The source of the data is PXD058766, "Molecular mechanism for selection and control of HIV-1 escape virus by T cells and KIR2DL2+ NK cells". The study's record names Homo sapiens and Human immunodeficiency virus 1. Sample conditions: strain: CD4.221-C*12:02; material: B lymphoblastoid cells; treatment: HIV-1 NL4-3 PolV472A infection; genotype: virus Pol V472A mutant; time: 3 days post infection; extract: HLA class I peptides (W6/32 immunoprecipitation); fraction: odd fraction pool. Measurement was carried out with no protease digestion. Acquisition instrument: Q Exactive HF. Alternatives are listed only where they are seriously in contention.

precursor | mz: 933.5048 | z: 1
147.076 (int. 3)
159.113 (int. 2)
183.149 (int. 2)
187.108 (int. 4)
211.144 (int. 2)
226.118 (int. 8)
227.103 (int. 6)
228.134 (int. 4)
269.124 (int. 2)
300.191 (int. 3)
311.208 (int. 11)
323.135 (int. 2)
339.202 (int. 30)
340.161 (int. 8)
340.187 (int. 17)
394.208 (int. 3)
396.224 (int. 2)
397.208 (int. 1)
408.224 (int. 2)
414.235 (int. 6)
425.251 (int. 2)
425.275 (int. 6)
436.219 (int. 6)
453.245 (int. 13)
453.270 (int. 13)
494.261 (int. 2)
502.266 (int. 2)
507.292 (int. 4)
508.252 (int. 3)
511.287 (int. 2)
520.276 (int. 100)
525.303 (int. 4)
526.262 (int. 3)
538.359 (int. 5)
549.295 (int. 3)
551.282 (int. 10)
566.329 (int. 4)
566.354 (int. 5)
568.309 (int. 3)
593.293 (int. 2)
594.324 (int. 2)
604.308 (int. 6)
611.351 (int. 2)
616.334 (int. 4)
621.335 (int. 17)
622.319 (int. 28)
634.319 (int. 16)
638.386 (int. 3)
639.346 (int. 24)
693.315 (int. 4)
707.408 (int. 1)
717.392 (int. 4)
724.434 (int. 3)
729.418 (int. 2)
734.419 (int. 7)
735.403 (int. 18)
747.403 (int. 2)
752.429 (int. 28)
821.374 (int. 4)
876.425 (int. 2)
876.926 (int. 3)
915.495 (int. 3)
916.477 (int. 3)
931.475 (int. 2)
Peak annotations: 159.113 = a2, 187.108 = b2, 226.118 = internal PGA, 228.134 = internal IN, 269.124 = internal NPG, 300.191 = b3, 339.202 = internal PGAI, 340.161 = internal NPGA, 396.224 = b4-H2O, 397.208 = b4-NH3, 414.235 = b4, 494.261 = b5-NH3, 511.287 = b5, 520.276 = y5, 551.282 = b6-NH3, 568.309 = b6, 611.351 = a7, 621.335 = b7-H2O, 622.319 = b7-NH3, 634.319 = y6, 639.346 = b7, 724.434 = a8, 734.419 = b8-H2O, 735.403 = b8-NH3, 747.403 = y7, 752.429 = b8, 915.495 = parent-H2O, 916.477 = parent-NH3
Proposed sequence: SVINPGAIY (0.99)
Elemental formula: C43H68N10O13
Calculated monoisotopic mass: 932.4967 Da
Mass error: +0.8 ppm
Intensity explained: 68%
Cleavages seen: 7 of 8
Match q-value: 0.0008
Protein: Integrin alpha-4 (ITGA4, P13612)
Observed mass: 932.498 Da
Order taken from the database: S1-V2